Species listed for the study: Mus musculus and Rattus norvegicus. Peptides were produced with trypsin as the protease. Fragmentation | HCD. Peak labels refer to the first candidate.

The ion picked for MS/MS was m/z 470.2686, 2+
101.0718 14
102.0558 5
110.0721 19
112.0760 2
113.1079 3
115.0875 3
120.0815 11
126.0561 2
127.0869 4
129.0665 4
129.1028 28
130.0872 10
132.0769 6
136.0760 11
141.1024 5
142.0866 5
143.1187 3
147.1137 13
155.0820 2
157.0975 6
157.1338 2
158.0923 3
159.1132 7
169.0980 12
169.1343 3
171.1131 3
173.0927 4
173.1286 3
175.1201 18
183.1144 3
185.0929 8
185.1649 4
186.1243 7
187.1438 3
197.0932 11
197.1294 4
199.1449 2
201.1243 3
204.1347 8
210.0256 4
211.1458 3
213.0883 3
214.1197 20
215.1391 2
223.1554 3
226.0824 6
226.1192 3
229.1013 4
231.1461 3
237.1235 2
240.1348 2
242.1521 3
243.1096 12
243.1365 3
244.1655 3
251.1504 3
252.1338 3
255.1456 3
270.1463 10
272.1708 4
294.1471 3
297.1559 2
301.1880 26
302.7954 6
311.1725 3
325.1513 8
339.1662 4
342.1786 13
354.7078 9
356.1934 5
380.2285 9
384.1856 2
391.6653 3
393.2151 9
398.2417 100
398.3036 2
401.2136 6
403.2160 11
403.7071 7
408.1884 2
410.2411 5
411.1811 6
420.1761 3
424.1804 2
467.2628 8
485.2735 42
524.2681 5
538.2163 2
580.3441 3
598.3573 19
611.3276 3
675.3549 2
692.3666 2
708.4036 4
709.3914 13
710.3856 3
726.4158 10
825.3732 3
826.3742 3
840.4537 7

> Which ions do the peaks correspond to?
147.1137 → y1 +K
204.1347 → y2 +G
301.1880 → y3 +P
398.2417 → y4 +P
485.2735 → y5 +S
598.3573 → y6 +L
726.4158 → y7 +Q
840.4537 → y8 +N
214.1197 → b2 +VN
342.1786 → b3 +Q
129.1028 → y1-18
130.0872 → y1-17
380.2285 → y4-18
467.2628 → y5-18
580.3441 → y6-18
708.4036 → y7-18
709.3914 → y7-17
354.7078 → y7-18(2+)
197.0932 → b2-17
325.1513 → b3-17
186.1243 → a2
127.0869 → int. PG-28
155.0820 → int. PG
157.0975 → int. SP-28
173.1286 → int. LS-28
183.1144 → int. LS-18
185.0929 → int. SP
201.1243 → int. LS
242.1521 → int. QL
243.1096 → int. NQ
252.1338 → int. PPG
339.1662 → int. SPPG
356.1934 → int. NQL
101.0718 → imm(Q)

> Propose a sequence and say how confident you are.
VNQLSPPGK
Chance of being right: 99%

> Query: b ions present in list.
b2 and b3.

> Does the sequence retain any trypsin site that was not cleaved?
Zero.

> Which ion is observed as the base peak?
The ion observed at m/z 398.2417 is y4. It represents the last 4 residues (PPGK), charge 1+.

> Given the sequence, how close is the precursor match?
The calculated m/z equals 470.2665; accordingly, the error equals +4.4 ppm.